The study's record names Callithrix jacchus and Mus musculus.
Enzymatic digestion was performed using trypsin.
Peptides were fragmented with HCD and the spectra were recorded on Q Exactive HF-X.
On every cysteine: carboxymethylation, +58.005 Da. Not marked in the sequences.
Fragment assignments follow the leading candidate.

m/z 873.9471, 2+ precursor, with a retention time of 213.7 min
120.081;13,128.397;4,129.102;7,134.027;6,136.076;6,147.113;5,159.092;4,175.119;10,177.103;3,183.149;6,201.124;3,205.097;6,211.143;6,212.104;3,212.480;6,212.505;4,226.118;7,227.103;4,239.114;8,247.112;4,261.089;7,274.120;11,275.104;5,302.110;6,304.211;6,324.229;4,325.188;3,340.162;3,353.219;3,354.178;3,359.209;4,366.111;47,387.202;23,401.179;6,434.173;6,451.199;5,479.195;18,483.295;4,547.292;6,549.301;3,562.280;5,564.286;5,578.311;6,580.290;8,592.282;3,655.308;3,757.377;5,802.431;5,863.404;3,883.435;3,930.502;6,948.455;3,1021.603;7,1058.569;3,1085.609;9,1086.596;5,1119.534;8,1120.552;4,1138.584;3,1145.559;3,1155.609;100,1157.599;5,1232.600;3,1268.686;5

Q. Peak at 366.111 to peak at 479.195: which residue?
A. The separation is 113.084, consistent with leucine or isoleucine (L/I) at residue mass 113.084.

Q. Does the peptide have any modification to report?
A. None to report.

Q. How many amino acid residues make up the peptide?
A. A total of 15 residues.

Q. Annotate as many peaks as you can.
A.
* 120.081 = immonium F
* 175.119 = y1
* 177.103 = a2
* 183.149 = IP-28 internal
* 201.124 = SI internal
* 205.097 = b2
* 211.143 = IP internal
* 226.118 = PQ internal
* 247.112 = CL-28 internal
* 275.104 = CL internal
* 324.229 = LIP internal
* 354.178 = PQQ internal
* 366.111 = b3
* 451.199 = a4
* 479.195 = b4
* 564.286 = a5
* 578.311 = y10^2+
* 592.282 = b5
* 802.431 = y7
* 930.502 = y8
* 1058.569 = y9
* 1138.584 = y10-17
* 1145.559 = b10
* 1155.609 = y10
* 1268.686 = y11

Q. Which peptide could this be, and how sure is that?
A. GFCLIPQQSINEAIR - firm

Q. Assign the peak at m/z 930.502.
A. Peak m/z 930.502 -> y8: the last 8 residues (QSINEAIR), charge 1+.